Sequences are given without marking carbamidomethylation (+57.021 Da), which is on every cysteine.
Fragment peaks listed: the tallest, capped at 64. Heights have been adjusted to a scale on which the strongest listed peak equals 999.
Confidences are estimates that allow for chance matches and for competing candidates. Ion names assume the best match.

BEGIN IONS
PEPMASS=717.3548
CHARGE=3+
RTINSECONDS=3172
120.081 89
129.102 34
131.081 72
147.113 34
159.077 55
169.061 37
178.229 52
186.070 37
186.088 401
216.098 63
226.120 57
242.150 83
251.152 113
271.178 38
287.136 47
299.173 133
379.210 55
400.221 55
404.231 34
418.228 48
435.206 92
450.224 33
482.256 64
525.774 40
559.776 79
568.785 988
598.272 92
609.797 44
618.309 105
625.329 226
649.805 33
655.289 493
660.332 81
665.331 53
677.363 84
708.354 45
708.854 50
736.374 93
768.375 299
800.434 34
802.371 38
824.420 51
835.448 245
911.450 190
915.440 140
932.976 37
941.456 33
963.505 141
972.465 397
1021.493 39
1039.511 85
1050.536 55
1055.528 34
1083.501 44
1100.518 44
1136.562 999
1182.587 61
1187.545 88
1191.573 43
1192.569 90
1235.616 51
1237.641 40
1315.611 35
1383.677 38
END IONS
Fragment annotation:
  147.113 y1
  435.206 y3
  598.272 y4
  655.289 y5
  768.375 y6
  915.440 y7
  972.465 y8
  1100.518 y9
  1187.545 y10
  1315.611 y11
  159.077 b2
  287.136 b3
  400.221 b4
  665.331 b6
  736.374 b7
  835.448 b8
  418.228 b8^2
  963.505 b9
  482.256 b9^2
  1050.536 b10
  525.774 b10^2
  1235.616 b12
  618.309 b12^2
  129.102 y1-18
  1083.501 y9-17
  649.805 y11-17^2
  609.797 b12-17^2
  131.081 a2
  186.088 int QG
  216.098 int QS
  242.150 int QL
  299.173 int AVQ
  379.210 int LQH
  120.081 F immonium
Candidate peptides: {"SAQLQHAVQSQGFIGYCQK": "99%"}
Molecular formula: C93H144N28O29S; Monoisotopic mass: 2149.0375 Da; Bonds covered: 15 of 18; Taxon: Mus musculus

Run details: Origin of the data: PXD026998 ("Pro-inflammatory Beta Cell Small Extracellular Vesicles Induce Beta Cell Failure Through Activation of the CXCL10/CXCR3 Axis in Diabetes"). The biological material was derived from Mus musculus. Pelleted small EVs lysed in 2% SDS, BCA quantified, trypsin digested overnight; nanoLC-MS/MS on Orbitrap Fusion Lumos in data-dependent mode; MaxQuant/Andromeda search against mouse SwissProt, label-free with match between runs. Sample details: strain: MIN6; material: small extracellular vesicles from beta cells; treatment: pro-inflammatory cytokines. The sample was digested using trypsin. Data were collected with HCD fragmentation on Orbitrap Fusion Lumos.